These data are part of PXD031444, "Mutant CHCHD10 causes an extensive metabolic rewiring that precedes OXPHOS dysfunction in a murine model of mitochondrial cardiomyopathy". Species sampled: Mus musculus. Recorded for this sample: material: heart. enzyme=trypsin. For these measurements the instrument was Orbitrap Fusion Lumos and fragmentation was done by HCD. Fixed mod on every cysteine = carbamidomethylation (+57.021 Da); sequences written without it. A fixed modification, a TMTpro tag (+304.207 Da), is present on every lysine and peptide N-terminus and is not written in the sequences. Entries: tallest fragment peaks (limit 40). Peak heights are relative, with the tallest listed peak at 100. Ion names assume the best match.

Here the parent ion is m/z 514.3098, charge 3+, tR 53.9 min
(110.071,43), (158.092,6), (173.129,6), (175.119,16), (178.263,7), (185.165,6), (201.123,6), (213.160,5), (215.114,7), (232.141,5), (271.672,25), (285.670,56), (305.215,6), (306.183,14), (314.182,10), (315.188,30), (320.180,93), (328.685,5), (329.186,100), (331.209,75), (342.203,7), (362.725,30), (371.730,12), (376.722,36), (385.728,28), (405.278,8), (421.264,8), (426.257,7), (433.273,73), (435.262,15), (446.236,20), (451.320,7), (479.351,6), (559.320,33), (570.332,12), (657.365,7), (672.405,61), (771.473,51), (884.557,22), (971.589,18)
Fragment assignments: 175.119 is y1 +R, 232.141 is y2 +G, 331.209 is y3 +V, 446.236 is y4 +D, 559.320 is y5 +L, 672.405 is y6 +L, 771.473 is y7 +V, 884.557 is y8 +L, 971.589 is y9 +S, 433.273 is b1 +Q, 570.332 is b2 +H, 285.670 is b2^2, 657.365 is b3 +S, 329.186 is b3^2, 385.728 is b4^2 +L, 435.262 is b5^2 +V, 158.092 is y1-NH3, 215.114 is y2-NH3, 314.182 is y3-NH3, 320.180 is b3-H2O^2, 376.722 is b4-H2O^2, 426.257 is b5-H2O^2, 405.278 is a1, 173.129 is internal SL-CO, 185.165 is internal LV-CO, 201.123 is internal SL, 213.160 is internal LV, 342.203 is internal LLD, 110.071 is imm H, 305.215 is cleaved tag
Peptide: QHSLVLLDVGR - near certain
PTMs: only the fixed ones | Calculated mass: 1539.9058 Da | Error: +1.2 ppm | Intensity explained: 85% | Backbone bonds with an ion: 10 of 10 | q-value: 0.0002 | Protein: Obscurin (Obscn, A2AAJ9) | Species: Mus musculus | Neutral mass: 1539.908 Da | Residues the ladder does not order: none